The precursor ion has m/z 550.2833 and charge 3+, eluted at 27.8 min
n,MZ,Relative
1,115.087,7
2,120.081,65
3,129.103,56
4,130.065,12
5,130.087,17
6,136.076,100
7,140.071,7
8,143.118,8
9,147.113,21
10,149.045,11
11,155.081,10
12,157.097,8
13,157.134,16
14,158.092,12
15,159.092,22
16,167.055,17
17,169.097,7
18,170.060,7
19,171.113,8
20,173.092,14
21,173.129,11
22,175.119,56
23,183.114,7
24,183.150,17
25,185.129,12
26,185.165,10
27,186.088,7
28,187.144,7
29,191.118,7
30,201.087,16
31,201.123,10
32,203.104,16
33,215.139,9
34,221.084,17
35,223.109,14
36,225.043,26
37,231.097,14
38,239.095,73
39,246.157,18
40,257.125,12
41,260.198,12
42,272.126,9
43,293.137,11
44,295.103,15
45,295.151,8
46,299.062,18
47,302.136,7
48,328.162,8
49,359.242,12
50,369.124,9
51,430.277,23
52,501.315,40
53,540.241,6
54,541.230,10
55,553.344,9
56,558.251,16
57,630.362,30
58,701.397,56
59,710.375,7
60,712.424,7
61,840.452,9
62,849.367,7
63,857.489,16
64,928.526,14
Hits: {"TEAANAYAGVAEAALAR": "confident, 99%"}
Elemental formula: C70H113N21O25
Protein match: Putative Small-conductance mechanosensitive channel MscS (NITMOv2_2519, A0A0K2GEC1)
Observed mass: 1647.828 Da
Explained peaks:
136.076 → Imm-Y
175.119 → y1
701.397 → y7
129.103 → int. GV-CO
501.315 → y5
630.362 → y6
430.277 → y4
246.157 → y2
157.134 → int. AL-CO
857.489 → y9
203.104 → a2
558.251 → b6
201.087 → int. EA
173.092 → int. EA-CO
928.526 → y10
231.097 → b2
257.125 → int. AAN
158.092 → y1-NH3
359.242 → y3
185.129 → int. AL
541.230 → b6-NH3
840.452 → y9-NH3
272.126 → int. EAA
157.097 → int. GV
328.162 → int. AANA
171.113 → int. VA
143.118 → int. VA-CO
302.136 → b3
186.088 → int. AN
849.367 → b9
540.241 → b6-H2O

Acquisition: The material is from Nitrospira moscoviensis. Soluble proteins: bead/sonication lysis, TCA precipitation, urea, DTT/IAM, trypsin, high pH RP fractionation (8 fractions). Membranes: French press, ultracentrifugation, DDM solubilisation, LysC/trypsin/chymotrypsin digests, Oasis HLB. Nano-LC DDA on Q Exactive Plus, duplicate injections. Recorded for this sample: strain: M-1; genome: NZ_CP011801.1; material: cells; medium: NOB mineral salts medium with nitrite; setting: membrane bioreactor, steady state; extract: membrane protein fraction (DDM solubilised). Protease: trypsin.